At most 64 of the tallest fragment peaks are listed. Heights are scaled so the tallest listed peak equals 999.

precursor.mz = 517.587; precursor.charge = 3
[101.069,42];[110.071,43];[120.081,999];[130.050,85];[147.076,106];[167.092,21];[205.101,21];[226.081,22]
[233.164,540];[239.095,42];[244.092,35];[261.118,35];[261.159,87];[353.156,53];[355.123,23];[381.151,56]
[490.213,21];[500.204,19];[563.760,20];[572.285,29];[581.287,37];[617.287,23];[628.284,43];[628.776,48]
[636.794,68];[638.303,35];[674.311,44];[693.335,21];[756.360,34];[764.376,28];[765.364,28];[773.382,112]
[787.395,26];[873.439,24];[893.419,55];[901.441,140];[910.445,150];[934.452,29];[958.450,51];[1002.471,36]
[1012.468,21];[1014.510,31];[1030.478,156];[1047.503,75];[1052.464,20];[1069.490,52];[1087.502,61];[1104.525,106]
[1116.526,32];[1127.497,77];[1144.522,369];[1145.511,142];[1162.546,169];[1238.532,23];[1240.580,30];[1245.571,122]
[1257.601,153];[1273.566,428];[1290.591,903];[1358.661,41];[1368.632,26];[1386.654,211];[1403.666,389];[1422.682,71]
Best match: FLGEGHHRVQENQ - 99%
Molecular formula: C66H99N23O21
Share of listed intensity explained: 69%
Measured neutral mass: 1549.739 Da
Residues whose order the peaks leave open: G3-E4, V9-E11
Peak identities: 147.076 -> y1+ | 261.118 -> y2+ | 617.287 -> y5+ | 773.382 -> y6+ | 910.445 -> y7+ | 1047.503 -> y8+ | 1104.525 -> y9+ | 1290.591 -> y11+ | 1403.666 -> y12+ | 261.159 -> b2+ | 934.452 -> b8+ | 130.050 -> y1-NH3+ | 244.092 -> y2-NH3+ | 500.204 -> y4-H2O+ | 756.360 -> y6-NH3+ | 893.419 -> y7-NH3+ | 1030.478 -> y8-NH3+ | 1087.502 -> y9-NH3+ | 1273.566 -> y11-NH3+ | 636.794 -> y11-H2O++ | 693.335 -> y12-H2O++ | 1386.654 -> b12-H2O+ | 233.164 -> a2+ | 381.151 -> internal GEGH | 110.071 -> Imm-H | 120.081 -> Imm-F

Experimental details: Organisms in this study: Homo sapiens and Mus musculus. Measurement was carried out with no protease digestion. The instrument in this experiment was Q Exactive.